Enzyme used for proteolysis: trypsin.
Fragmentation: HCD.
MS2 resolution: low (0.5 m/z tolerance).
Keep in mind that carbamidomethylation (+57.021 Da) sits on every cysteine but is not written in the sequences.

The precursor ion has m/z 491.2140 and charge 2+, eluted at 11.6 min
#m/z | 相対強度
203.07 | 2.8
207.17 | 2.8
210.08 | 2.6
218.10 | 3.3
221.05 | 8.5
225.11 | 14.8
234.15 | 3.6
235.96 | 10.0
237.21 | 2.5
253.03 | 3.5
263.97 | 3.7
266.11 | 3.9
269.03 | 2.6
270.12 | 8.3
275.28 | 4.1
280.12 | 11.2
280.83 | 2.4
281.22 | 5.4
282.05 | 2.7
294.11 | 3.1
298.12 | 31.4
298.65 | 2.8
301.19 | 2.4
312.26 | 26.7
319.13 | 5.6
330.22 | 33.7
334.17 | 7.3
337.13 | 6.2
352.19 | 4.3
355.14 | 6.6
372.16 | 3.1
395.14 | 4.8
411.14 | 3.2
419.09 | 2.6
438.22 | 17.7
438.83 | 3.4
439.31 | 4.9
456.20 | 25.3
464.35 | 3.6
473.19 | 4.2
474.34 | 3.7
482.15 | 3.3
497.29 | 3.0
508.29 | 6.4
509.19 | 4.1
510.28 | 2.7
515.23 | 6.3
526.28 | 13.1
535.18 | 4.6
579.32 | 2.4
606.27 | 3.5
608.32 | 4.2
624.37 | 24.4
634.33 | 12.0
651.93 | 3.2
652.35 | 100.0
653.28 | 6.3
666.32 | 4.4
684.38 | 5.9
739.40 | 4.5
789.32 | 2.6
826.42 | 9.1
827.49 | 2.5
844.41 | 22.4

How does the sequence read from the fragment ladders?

Precursor m/z = 491.2140, charge = 2+, neutral mass = 980.413 Da.

y ladder from the C-terminus, baseline water + proton = 19.018:
y 330.22: +311.20 = an open gap
y 526.28: +196.06 = a gap that could be P + V
y 684.38: +158.10 = a gap that could be A + S, or G + T
y 844.41: +160.03 = C(+57.02)
From the last y ion to the whole peptide (MH+): 137.01 = H

b-ion ladder, read starting at the N-terminus, from a single proton (1.007):
b2 298.12: +297.11 = a gap that could be C(+57.02) + H
b3 355.14: +57.02 = G
b4 456.20: +101.06 = T
b6 652.35: +196.15 = a gap that could be P + V
b7 789.32: +136.97 = H
From the end of the b ladder to the whole peptide (MH+, less water): 174.09 = possibly S + S

From these steps alone: HCGT<gap 196.15>H<gap 174.09>.

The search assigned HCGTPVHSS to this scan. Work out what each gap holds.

- PV: calculated 196.121, observed 196.15
- SS: calculated 174.064, observed 174.09
The whole peptide comes to 980.413 Da, against 980.413 measured.

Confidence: 0.99
Fragment assignments:
652.35 → b(6)
330.22 → y(3)
298.12 → b(2)
312.26 → y(3)-H2O
456.20 → b(4)
624.37 → a(6)
844.41 → y(8)
438.22 → b(4)-H2O
526.28 → y(5)
634.33 → b(6)-H2O
280.12 → b(2)-H2O
826.42 → y(8)-H2O
270.12 → a(2)
355.14 → b(3)
508.29 → y(5)-H2O
653.28 → b(6) M+1
337.13 → b(3)-H2O
684.38 → y(7)
535.18 → b(5)-H2O
666.32 → y(7)-H2O
789.32 → b(7)
827.49 → y(8)-H2O M+1